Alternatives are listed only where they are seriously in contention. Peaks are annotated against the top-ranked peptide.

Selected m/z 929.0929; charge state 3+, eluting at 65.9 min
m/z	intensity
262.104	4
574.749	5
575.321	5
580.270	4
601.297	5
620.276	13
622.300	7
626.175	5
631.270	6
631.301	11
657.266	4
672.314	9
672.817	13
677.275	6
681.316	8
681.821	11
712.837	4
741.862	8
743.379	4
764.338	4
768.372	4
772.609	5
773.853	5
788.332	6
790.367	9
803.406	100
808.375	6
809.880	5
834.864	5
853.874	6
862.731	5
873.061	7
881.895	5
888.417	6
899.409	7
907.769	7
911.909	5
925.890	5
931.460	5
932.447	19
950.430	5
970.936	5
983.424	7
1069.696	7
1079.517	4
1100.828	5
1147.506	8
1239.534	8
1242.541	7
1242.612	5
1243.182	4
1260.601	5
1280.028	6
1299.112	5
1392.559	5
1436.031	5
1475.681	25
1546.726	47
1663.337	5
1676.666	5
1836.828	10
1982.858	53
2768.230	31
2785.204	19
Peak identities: [(803.406, "y7"), (932.447, "y8 +E"), (1079.517, "y9 +F"), (1239.534, "y10 +C(+57.02)"), (620.276, "y10^2"), (1147.506, "b10"), (1260.601, "b11 +I"), (681.316, "b12^2 +T"), (1475.681, "b13 +N"), (1546.726, "b14 +A"), (773.853, "b14^2"), (853.874, "b15^2 +C(+57.02)"), (1982.858, "b17 +FE"), (672.314, "b12-H2O^2"), (983.424, "b17-NH3^2"), (672.817, "b12-H2O^2 M+1"), (681.821, "b12^2 M+1")]
Potential peptides:
1) AYHEM(+15.99)LSVAEITNAC(+57.02)FEPANQM(+15.99)VK, probability 90%
Modified residues: oxidation on M5, carbamidomethylation on C15 and oxidation on M22
Calculated monoisotopic mass: 2784.2557 Da
Precursor error: +0.4 ppm
Bonds covered: 8 of 23
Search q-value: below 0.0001
Order not shown by the fragments: A1-E10, P18-K24

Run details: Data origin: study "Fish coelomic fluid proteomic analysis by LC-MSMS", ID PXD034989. Proteolysis: trypsin. Acquisition was done on timsTOF Pro.